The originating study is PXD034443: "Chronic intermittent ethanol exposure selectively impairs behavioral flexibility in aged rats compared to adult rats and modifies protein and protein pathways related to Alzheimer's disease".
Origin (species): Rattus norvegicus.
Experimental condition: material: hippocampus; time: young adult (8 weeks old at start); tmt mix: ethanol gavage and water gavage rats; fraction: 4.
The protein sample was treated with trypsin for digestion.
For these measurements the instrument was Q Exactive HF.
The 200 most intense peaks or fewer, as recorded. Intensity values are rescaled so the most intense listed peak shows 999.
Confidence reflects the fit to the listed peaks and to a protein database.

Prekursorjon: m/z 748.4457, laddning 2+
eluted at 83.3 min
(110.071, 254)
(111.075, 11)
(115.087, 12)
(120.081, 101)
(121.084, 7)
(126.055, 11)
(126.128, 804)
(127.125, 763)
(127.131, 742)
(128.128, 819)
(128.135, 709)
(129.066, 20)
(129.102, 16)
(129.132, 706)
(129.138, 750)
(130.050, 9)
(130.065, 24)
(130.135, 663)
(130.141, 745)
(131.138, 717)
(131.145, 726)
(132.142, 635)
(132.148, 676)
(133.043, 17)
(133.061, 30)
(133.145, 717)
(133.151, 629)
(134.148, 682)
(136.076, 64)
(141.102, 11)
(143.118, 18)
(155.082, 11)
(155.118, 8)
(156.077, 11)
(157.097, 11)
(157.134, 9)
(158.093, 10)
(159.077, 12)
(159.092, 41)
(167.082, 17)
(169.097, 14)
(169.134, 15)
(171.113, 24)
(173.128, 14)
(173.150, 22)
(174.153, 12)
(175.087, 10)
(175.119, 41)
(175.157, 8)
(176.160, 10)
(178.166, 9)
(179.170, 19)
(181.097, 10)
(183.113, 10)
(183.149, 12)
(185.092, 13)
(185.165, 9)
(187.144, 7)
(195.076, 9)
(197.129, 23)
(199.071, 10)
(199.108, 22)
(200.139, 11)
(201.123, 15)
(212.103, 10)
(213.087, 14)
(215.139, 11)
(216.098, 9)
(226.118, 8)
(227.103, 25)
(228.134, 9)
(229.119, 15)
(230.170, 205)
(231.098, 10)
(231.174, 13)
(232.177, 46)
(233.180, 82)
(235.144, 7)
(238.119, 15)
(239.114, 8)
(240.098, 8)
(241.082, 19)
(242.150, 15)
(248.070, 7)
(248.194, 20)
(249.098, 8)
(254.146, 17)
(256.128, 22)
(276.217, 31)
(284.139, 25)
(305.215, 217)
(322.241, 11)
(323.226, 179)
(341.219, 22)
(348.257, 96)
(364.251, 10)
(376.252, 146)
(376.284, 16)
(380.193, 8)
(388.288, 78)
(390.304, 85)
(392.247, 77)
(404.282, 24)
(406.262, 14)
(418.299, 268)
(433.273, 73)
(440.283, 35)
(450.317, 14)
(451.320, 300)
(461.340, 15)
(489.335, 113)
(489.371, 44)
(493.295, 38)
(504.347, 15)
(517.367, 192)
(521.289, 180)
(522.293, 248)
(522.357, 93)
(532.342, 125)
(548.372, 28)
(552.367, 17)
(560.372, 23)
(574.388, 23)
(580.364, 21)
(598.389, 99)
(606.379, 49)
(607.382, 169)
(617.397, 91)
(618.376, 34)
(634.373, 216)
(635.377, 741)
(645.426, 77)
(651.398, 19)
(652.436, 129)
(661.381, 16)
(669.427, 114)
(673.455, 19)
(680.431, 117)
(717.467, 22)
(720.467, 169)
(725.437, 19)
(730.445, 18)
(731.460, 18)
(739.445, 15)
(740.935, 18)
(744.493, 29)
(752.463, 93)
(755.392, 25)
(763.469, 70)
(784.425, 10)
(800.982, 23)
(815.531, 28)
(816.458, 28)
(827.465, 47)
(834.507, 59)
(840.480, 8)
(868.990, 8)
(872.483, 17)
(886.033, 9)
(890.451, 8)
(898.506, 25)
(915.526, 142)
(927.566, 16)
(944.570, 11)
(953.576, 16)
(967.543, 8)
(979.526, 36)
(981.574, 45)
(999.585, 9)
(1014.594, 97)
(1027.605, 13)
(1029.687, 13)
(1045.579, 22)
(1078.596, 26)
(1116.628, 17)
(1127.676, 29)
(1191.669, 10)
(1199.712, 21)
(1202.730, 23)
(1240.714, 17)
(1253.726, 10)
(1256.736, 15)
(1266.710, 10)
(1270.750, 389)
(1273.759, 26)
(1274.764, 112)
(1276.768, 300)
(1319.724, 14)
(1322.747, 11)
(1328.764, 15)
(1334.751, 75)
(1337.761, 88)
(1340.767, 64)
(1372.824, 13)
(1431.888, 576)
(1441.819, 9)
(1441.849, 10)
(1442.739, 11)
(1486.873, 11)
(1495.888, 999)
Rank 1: (tmtpro)-LVYM(ox)AFK(tmtpro)
Assignment confidence: 99%
Not ruled out: n/a
Modifications: a TMTpro tag on the N-terminus, oxidation on M4 and a TMTpro tag on K7; Chemical formula: C59[13C]14H116N10[15N]4O16S; Theoretical neutral mass: 1494.8766 Da; Precursor error: +0.2 ppm; Bonds covered: 6 of 6; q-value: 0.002; Protein: Dihydropyrimidinase-related protein 2 (Dpysl2, P47942); Location: 165-171; Termini: one end was not made by the enzyme; Residues whose order the peaks leave open: none
Marked peaks: immonium F = 120.081, immonium F isotope = 121.084, reporter = 126.128, reporter = 127.125, reporter = 127.131, reporter = 128.128, reporter = 128.135, reporter = 129.132, reporter = 129.138, reporter = 130.135, reporter = 130.141, reporter = 131.138, reporter = 131.145, reporter = 132.142, reporter = 132.148, reporter = 133.145, reporter = 133.151, reporter = 134.148, immonium Y = 136.076, cleaved tag = 305.215, a1 = 390.304, b1 = 418.299, y1 = 451.320, a2 = 489.371, b2 = 517.367, y2 = 598.389, a3 = 652.436, y3 = 669.427, b3 = 680.431, precursor-H2O^2 = 739.445, y4-CH4SO = 752.463, b4-CH4SO = 763.469, y4 = 816.458, b4 = 827.465, b5-CH4SO = 834.507, b5 = 898.506, y5-CH4SO = 915.526, y5 = 979.526, b6-CH4SO = 981.574, y6-CH4SO = 1014.594, b6 = 1045.579, y6 = 1078.596, precursor = 1495.888